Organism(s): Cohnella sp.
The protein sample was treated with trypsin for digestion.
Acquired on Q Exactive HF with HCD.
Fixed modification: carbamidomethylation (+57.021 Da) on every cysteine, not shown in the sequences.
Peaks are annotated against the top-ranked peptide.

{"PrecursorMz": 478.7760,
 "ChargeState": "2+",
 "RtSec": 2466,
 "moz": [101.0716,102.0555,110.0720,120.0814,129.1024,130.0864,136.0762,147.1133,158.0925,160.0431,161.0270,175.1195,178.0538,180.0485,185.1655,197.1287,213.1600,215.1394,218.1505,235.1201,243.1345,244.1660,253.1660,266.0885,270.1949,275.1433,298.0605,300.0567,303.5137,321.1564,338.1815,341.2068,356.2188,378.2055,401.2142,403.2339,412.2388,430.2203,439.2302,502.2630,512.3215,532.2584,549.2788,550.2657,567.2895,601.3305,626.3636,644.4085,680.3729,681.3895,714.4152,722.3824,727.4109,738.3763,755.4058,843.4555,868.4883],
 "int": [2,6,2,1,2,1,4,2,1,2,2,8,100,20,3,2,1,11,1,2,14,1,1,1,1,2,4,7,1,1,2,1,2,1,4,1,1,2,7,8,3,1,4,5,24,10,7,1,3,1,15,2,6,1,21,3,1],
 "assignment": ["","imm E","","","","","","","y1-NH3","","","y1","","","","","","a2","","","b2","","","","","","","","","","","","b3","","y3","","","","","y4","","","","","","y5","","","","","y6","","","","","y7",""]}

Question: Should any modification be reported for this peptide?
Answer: No modifications to list.

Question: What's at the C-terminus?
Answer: It is arginine (R).

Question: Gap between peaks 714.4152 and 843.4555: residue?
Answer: The observed gap, 129.0403, agrees with the residue mass of glutamate (E), 129.0426.

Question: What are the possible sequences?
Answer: LEIVTPER, very strong, 99%

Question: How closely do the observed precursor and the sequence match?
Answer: Taking 478.7742 as the calculated m/z, the error equals +3.8 ppm.

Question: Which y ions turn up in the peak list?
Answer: y1, y3, y4, y5, y6 and y7.

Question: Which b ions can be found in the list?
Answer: b2 and b3.

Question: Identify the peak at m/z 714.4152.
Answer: The ion observed at m/z 714.4152 is y6. It represents the last 6 residues (IVTPER), charge 1+.